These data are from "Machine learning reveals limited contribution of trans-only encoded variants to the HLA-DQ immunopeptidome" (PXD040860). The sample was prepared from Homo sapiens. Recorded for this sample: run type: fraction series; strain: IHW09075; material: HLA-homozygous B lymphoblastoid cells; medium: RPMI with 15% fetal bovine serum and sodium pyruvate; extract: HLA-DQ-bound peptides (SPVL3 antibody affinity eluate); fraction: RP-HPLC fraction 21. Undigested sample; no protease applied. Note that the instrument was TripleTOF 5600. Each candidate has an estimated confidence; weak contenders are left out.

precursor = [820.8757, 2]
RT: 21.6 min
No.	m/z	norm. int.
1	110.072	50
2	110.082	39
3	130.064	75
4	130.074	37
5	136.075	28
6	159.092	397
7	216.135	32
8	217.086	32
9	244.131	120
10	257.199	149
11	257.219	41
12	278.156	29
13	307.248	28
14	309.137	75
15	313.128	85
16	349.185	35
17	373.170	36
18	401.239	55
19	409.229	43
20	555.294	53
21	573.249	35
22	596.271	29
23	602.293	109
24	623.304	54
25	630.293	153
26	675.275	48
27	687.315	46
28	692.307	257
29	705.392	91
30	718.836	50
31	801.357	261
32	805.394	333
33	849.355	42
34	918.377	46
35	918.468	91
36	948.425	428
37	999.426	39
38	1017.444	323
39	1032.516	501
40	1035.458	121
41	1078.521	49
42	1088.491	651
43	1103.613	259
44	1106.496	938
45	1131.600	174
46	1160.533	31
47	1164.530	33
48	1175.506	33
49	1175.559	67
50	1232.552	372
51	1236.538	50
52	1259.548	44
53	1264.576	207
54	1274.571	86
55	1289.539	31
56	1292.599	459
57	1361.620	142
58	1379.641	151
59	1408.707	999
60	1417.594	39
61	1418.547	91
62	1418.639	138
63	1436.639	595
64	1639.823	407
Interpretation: VTEYHGNFSAWSGVS
Certainty: 0.99
Modifications: none
Molecular formula: C74H101N19O24
Matched intensity: 51%
From protein: Cytokine receptor common subunit gamma (IL2RG, P31785)
Location: 300-314
Protein's organism: Homo sapiens
Order not fixed by the main ion series: V1-H5, S12-G13, V14-S15
Assigned peaks: 1106.496 is b10, 1088.491 is b10-H2O, 1436.639 is b13, 1292.599 is b11, 948.425 is b8, 159.092 is Imm-W, 1017.444 is b9-H2O, 801.357 is b7, 1264.576 is a11, 630.293 is b5, 1361.620 is b12-H2O, 1418.639 is b13-H2O, 1035.458 is b9, 244.131 is y3-H2O, 602.293 is a5, 1274.571 is b11-H2O, 309.137 is internal HGN, 110.072 is Imm-H, 687.315 is b6, 136.075 is Imm-Y